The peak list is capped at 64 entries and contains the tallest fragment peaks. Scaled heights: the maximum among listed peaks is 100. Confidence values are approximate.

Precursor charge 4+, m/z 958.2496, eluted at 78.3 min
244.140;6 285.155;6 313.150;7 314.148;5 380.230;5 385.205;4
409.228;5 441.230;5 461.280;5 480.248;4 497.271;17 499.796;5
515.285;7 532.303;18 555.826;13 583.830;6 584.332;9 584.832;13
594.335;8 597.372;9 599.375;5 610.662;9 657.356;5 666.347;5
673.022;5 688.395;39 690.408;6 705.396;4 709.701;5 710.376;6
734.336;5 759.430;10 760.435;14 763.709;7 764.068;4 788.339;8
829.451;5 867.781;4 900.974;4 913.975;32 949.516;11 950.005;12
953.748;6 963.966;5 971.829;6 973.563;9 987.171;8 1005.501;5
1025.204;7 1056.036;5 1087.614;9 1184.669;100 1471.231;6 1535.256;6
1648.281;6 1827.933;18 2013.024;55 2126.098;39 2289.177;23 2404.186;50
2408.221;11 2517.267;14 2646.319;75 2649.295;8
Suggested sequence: RVDLIETGLIDSDKDGVADLYDLEPNTIAGVAVNTK
Chance of being right: 90%
Formula: C166H273N43O60; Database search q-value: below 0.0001; Measured neutral mass: 3828.969 Da; Order not shown by the fragments: R1-I5, E6-I10, D11-V17, A18-D19, T27-I28, G30-V31, V33-K36
Marked peaks:
internal-AVN	285.155
internal-PNT	313.150
y4	461.280
internal-PNTIA	497.271
y5-17	515.285
y5	532.303
b10^2	555.826
y12-18^2	583.830
y12-17^2	584.332
b5	597.372
y13^2	657.356
y7	688.395
y14-17^2	705.396
y8	759.430
y17-17^2	900.974
b17^2	913.975
parent-18^4	953.748
y10	973.563
y11	1087.614
y12	1184.669
b27-17^2	1471.231
b19	2013.024
b20	2126.098
b21	2289.177
b22	2404.186
b23	2517.267
b24	2646.319

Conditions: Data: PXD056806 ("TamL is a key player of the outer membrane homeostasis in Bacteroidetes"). The biological material was derived from Flavobacterium johnsoniae. Sample details: medium: CYE medium. The peptides come from proteins digested with trypsin. Spectrometer: timsTOF Pro.